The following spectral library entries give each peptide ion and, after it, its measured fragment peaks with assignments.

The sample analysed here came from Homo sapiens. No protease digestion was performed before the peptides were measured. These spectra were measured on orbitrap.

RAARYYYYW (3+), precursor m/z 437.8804
120.081  17 | 123.081  2 | 129.103  10 | 130.066  8
132.081  4 | 132.102  4 | 133.086  16 | 136.076  96 "Imm-Y"
146.061  15 | 157.109  3 | 159.092  24 "Imm-W" | 166.087  4
170.061  4 | 177.113  3 | 187.087  2 "y1-H2O" | 188.071  68
201.124  3 | 205.098  11 "y1" | 207.113  3 | 245.078  2
271.117  3 | 287.166  4 | 299.140  3 | 309.134  2
331.181  3 | 390.718  3 | 455.285  14 "b4" | 471.280  5
472.249  4 | 482.249  4 | 499.274  32 | 573.327  3
584.296  2 | 590.353  6 "a5" | 601.322  12 "b5-NH3" | 618.352  10 "b5"
634.345  24 | 645.312  8 | 662.339  50 | 694.369  6
711.461  6 | 716.386  4 | 733.412  83 | 736.392  12
744.379  6 | 747.358  2 | 753.417  30 "a6" | 760.376  2
760.423  30 | 761.407  33 | 764.387  12 "b6-NH3" | 781.414  29 "b6"
846.496  21 | 857.431  5 | 873.497  5 | 899.456  16
916.482  100 "a7" | 923.444  2 | 927.452  5 "b7-NH3" | 944.478  23 "b7"
1020.500  3 | 1062.520  9 | 1079.545  55 "a8" | 1107.540  3 "b8"
Certainty: firm

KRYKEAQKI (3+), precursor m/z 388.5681
83.681  4 | 83.696  10 | 84.045  3 "Imm-E-H2O" | 84.081  30 "Imm-K-NH3"
85.065  2 | 86.097  65 "Imm-L/I" | 100.112  8 | 102.055  2 "Imm-E"
110.072  4 | 129.102  44 | 130.748  3 | 130.760  3
130.773  8 | 130.783  5 | 130.796  3 | 132.102  19 "y1"
136.076  3 "Imm-Y" | 139.073  2 | 147.113  2 | 154.086  3
185.103  2 | 195.112  2 | 200.103  2 | 201.134  2
210.586  2 | 223.063  4 | 239.150  2 | 240.134  7
260.197  6 "y2" | 268.176  5 "b2-NH3" | 288.684  2 "b4^2" | 309.047  4
327.514  2 | 344.194  6 | 373.232  3 | 376.889  4
443.748  2 "b7-H2O^2" | 448.266  6 "b3" | 459.292  5 "y4" | 461.759  2
499.774  4 | 516.800  23 "b8^2" | 517.295  30 | 559.337  12 "b4-NH3"
576.362  5 "b4" | 588.333  4 "y5" | 670.366  7 | 705.405  6 "b5"
759.415  5 "b6-NH3" | 776.441  4 "b6" | 777.073  36 | 793.469  6
859.477  7 | 870.443  11 | 887.471  26 "b7-NH3" | 904.499  33 "b7"
921.507  6 | 998.540  21 | 1015.566  32 "b8-NH3" | 1050.603  100
1100.656  11 | 1129.636  33 | 1146.660  86 | 1163.686  87 "p"
Certainty: firm

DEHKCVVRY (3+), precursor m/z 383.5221
120.081  6 | 129.103  53 | 130.087  15 | 136.076  43 "Imm-Y"
147.113  18 | 156.077  6 | 157.061  4 | 175.090  5
175.120  8 | 181.061  15 | 182.082  5 "y1" | 197.165  7
199.073  7 | 216.604  6 | 217.083  29 "a2" | 221.104  13
239.151  13 | 249.099  23 "int EH-H2O" | 256.178  5 "int VR" | 265.119  7
266.162  13 "int HK" | 267.109  11 "int EH" | 274.188  29 | 276.143  16
277.095  5 | 281.135  4 | 315.120  5 | 321.156  17 "y2-NH3"
329.102  4 | 338.183  34 "y2" | 364.126  8 "b3-H2O" | 365.161  7
373.257  13 | 422.288  4 | 437.252  100 "y3" | 440.245  12
450.283  10 | 476.266  22 | 487.336  11 | 493.325  13
495.295  7 | 497.313  8 | 510.234  6 "b4" | 521.321  44
536.321  41 "y4" | 592.395  30 | 604.361  16 | 613.242  6 "b5"
615.395  28 | 620.389  15 | 639.330  85 "y5" | 684.315  13
723.411  6 | 726.428  7 | 741.421  17 | 744.439  24
750.401  12 "y6-NH3" | 767.426  46 "y6" | 852.453  15 | 880.449  5
904.484  24 "y7" | 907.502  15 | 985.484  10 | 1015.517  9 "y8-H2O"
Certainty: firm

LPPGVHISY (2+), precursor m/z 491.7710
120.081  66 | 126.055  9 | 129.103  13 | 132.102  16
136.076  70 "Imm-Y" | 144.102  15 | 159.113  42 | 165.055  28
182.082  83 "y1" | 183.150  50 "a2" | 187.108  18 | 193.098  19
197.129  9 | 201.124  7 | 202.054  6 | 211.145  19 "b2"
215.140  8 | 217.083  31 | 223.156  18 | 237.135  5
239.103  28 | 243.135  20 | 244.635  11 | 251.151  30
254.151  5 "int PGV" | 269.114  24 "y2" | 294.157  11 "int GVH" | 296.167  7
298.141  7 | 301.178  7 "b6^2" | 309.157  5 | 315.138  5
316.151  23 | 322.154  9 | 335.688  6 | 351.203  9 "int PPGV"
363.215  35 | 382.137  53 | 385.172  19 | 386.704  5 "y7^2"
391.210  100 "int PGVH" | 403.182  9 | 407.242  5 "int GVHI" | 460.269  6
467.228  6 | 476.299  23 | 483.294  10 | 484.242  5
488.263  65 "int PPGVH" | 495.221  32 | 504.295  57 "int PGVHI" | 512.246  10
519.259  18 "y4" | 563.333  5 | 566.223  6 | 573.359  11
591.327  21 "int PGVHIS" | 601.348  20 "b6" | 623.281  37 | 688.379  26
722.351  7 | 754.394  9 "y7-H2O" | 772.401  67 "y7" | 869.455  35 "y8"
Certainty: firm

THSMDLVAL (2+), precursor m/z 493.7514
70.066  26 | 72.081  52 "Imm-V" | 74.097  4 | 80.055  5
83.712  6 | 83.718  4 | 84.081  11 | 86.097  100 "Imm-L/I"
87.045  12 | 88.076  4 | 89.060  40 | 100.112  6
118.086  8 | 120.081  14 | 129.102  10 | 130.775  4
130.799  9 | 130.811  4 | 132.102  59 "y1" | 133.086  31
136.076  6 | 143.118  8 "int VA-CO" | 145.050  10 | 147.113  6
155.099  3 | 157.133  35 | 169.097  3 | 171.113  6 "int VA"
177.112  9 | 185.128  11 "y2-H2O" | 187.144  3 | 188.071  9
199.108  3 | 199.180  5 | 203.139  40 "y2" | 205.097  4
209.103  8 | 219.134  9 | 227.102  11 | 227.175  4
229.118  4 "int DL" | 239.114  7 "b2" | 243.134  4 | 247.153  5
260.197  4 | 300.191  7 | 331.124  3 | 344.181  4
358.196  8 | 444.208  4 | 554.202  4 "b5-H2O" | 572.212  14 "b5"
573.305  4 | 657.303  5 "a6" | 667.286  10 "b6-H2O" | 685.297  42 "b6"
686.388  12 | 715.441  3 | 756.372  4 "a7" | 766.354  6 "b7-H2O"
784.364  15 "b7" | 802.464  12 | 854.481  4 | 855.396  3 "b8"
Certainty: firm